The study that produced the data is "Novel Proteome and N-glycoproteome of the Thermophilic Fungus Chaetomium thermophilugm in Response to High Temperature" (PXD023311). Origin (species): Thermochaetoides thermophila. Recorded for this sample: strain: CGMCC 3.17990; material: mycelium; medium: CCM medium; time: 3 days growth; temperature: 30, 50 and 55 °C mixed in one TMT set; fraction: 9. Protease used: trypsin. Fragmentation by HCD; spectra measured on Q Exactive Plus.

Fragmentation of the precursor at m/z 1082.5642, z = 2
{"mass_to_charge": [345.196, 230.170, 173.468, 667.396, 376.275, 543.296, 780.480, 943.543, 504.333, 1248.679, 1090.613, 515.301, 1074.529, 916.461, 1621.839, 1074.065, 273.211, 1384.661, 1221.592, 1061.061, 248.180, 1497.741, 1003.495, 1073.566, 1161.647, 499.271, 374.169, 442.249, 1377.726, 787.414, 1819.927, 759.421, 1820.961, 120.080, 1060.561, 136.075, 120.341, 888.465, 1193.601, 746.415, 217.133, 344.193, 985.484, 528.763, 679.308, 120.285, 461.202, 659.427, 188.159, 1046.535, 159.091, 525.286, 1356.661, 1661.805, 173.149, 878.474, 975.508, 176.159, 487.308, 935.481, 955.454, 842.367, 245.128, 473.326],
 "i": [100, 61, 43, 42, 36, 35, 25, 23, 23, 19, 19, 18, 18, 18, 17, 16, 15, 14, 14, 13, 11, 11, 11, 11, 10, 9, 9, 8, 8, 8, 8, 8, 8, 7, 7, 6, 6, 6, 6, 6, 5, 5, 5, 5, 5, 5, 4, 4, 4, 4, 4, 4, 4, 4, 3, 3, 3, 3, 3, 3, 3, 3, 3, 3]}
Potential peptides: {"(tmt)-DPTPFESAFYLYQK(tmt)": "90%"}
Elemental formula: C98[13C]8H152N18[15N]2O28 | Calculated mass: 2163.1294 Da | Precursor error: -7.2 ppm | Explained intensity: 79% | Cleavages seen: 12 of 13 | Order not fixed by the main ion series: P4-F5
Peak assignments: 345.196: b1+; 230.170: cleaved tag; 667.396: y3+; 376.275: y1+; 543.296: b3+; 780.480: y4+; 943.543: y5+; 504.333: y2+; 1248.679: y8+; 1090.613: y6+; 515.301: a3+; 1074.529: b8+; 916.461: b6+; 1621.839: y11+; 1074.065: precursor-NH3++; 1384.661: b10+; 1221.592: b9+; 1497.741: b11+; 1003.495: b7+; 1073.566: precursor-H2O++; 1161.647: y7+; 374.169: internal PFE; 442.249: b2+; 1377.726: y9+; 787.414: b5+; 1819.927: y13+; 759.421: a5+; 120.080: imm. F; 136.075: imm. Y; 888.465: a6+; 1193.601: a9+; 217.133: internal PF-CO; 985.484: b7-H2O+; 679.308: internal PFESAF; 461.202: internal PFES; 1046.535: a8+; 525.286: b3-H2O+; 1356.661: a10+; 487.308: y2-NH3+; 245.128: internal PF